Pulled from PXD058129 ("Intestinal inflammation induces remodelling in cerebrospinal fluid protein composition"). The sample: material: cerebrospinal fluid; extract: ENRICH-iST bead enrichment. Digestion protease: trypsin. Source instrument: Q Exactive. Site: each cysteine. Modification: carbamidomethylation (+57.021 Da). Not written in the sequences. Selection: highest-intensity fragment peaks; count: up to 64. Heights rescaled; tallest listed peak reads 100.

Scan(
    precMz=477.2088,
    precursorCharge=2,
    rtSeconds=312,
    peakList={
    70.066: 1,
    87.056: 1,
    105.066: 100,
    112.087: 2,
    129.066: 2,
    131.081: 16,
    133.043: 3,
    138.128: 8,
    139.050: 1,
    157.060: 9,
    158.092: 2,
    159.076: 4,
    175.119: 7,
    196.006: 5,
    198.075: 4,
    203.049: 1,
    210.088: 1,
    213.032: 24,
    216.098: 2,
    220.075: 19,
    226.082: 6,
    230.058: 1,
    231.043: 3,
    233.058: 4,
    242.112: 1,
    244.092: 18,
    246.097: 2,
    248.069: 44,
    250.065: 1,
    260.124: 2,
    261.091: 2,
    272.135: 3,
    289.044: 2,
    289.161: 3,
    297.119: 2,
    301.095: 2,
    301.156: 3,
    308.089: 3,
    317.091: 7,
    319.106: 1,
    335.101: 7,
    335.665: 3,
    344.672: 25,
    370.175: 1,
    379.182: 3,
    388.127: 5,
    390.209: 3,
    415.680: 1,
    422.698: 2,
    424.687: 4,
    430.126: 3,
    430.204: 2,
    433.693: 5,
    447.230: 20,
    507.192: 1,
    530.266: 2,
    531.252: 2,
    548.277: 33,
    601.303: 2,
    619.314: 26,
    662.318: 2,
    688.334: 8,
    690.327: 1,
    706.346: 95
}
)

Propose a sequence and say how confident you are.
SCSATGTNR [99%]

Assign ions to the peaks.
y1 175.119
y2 289.161
y3 390.209
y4 447.230
y5 548.277
y6 619.314
y7 706.346
y8^2 433.693
b2 248.069
b3 335.101
y1-17 158.092
y2-17 272.135
y4-17 430.204
y5-18 530.266
y5-17 531.252
y6-18 601.303
y6-18^2 301.156
y7-18 688.334
y7-18^2 344.672
y8-18^2 424.687
b2-18 230.058
b3-18 317.091
b4-18 388.127
a2 220.075
int SA-28 131.081
int SA 159.076
int TN 216.098
int SAT-18 242.112
int SAT 260.124
int CSA-18 301.095
int CSA 319.106
Imm-N 87.056
Imm-R-17 112.087
Imm-C(cam) 133.043

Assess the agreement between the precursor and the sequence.
That is an error of -0.2 ppm, since the calculated m/z is 477.2089.